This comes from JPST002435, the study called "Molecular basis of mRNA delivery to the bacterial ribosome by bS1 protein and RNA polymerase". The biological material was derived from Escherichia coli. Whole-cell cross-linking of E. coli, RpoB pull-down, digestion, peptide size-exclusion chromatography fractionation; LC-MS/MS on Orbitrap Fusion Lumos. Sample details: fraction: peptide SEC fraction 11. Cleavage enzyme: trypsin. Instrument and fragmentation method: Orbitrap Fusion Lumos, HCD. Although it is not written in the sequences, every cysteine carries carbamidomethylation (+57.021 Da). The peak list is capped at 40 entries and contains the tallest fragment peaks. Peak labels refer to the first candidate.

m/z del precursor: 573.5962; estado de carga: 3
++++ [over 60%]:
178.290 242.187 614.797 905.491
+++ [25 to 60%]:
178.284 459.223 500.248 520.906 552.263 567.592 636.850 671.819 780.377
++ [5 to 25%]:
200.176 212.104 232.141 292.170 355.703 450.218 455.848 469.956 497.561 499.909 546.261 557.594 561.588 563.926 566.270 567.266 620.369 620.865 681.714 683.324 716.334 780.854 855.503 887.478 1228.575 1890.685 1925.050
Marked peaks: 614.797 is y12 2+ | 567.592 is precursor-H2O 3+ | 520.906 is y15 3+ | 780.377 is y8 | 671.819 is y13 2+ | 459.223 is y9 2+ | 552.263 is precursor-CH4SO 3+ | 212.104 is b3-H2O | 546.261 is y6 | 566.270 is y11 2+ | 780.854 is y15 2+ | 683.324 is y7 | 1228.575 is y12 | 450.218 is y9-H2O 2+ | 232.141 is y2
Interpretation: GTAM[Oxidation]NPVDHPHGGGE[Methyl]GR
Reliability: good
PTMs: oxidation on M4 and methylation on E15; Monoisotopic mass: 1717.7591 Da; Protein: Large ribosomal subunit protein uL2 (rplB, P60424); Taxon: Escherichia coli; Precursor neutral mass: 1717.767 Da